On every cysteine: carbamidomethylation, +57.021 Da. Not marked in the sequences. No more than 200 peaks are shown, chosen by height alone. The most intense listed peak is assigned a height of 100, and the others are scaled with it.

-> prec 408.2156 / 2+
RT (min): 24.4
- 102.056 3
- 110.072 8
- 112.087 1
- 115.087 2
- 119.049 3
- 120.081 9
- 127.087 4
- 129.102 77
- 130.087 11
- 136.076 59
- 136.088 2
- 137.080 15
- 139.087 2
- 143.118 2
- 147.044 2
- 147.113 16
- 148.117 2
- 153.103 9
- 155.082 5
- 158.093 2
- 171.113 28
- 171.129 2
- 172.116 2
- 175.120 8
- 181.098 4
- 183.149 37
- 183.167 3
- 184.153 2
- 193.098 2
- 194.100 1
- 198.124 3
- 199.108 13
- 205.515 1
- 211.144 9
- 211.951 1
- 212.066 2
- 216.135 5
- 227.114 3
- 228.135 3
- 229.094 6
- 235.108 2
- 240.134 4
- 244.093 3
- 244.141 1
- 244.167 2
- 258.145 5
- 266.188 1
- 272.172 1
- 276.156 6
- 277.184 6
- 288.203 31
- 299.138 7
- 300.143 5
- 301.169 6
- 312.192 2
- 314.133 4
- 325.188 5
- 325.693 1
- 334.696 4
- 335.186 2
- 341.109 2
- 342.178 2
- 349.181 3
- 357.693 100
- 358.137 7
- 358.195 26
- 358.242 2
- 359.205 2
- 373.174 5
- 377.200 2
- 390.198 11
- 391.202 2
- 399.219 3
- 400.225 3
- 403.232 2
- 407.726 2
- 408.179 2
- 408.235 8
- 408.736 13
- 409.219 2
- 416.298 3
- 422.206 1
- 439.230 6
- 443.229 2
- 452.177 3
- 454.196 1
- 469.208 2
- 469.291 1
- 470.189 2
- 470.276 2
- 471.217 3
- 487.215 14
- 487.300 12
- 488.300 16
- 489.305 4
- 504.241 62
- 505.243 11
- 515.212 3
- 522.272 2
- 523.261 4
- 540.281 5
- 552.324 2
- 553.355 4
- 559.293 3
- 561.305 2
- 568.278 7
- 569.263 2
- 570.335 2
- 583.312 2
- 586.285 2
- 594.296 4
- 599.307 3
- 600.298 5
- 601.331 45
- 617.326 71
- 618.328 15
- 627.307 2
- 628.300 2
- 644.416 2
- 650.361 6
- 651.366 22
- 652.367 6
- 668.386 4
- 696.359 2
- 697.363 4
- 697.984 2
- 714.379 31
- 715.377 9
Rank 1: TPINNEK (99%)
PTMs: none
Chemical formula: C34H58N10O13
Theoretical neutral mass: 814.4185 Da
Stretches of unproven order: none
Explained peaks: 102.056 imm E, 129.102 y1-H2O, 130.087 y1-NH3, 147.113 y1, 148.117 y1 isotope, 171.113 a2, 172.116 a2 isotope, 181.098 b2-H2O, 183.149 internal-PI-CO, 184.153 internal-PI-CO isotope, 199.108 b2, 211.144 internal-PI, 228.135 internal-IN, 229.094 internal-NN, 244.093 internal-NE, 258.145 y2-H2O, 276.156 y2, 312.192 b3, 325.188 internal-PIN, 342.178 internal-INN, 349.181 y6-NH3++, 357.693 y6++, 358.137 internal-NNE, 358.195 y6++ isotope, 373.174 y3-NH3, 390.198 y3, 391.202 y3 isotope, 439.230 internal-PINN, 471.217 internal-INNE, 487.215 y4-NH3, 504.241 y4, 505.243 y4 isotope, 522.272 b5-H2O, 540.281 b5, 600.298 y5-NH3, 617.326 y5, 618.328 y5 isotope, 714.379 y6, 715.377 y6 isotope

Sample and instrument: enzyme=trypsin. The spectra come from Q Exactive, and fragmentation was by HCD.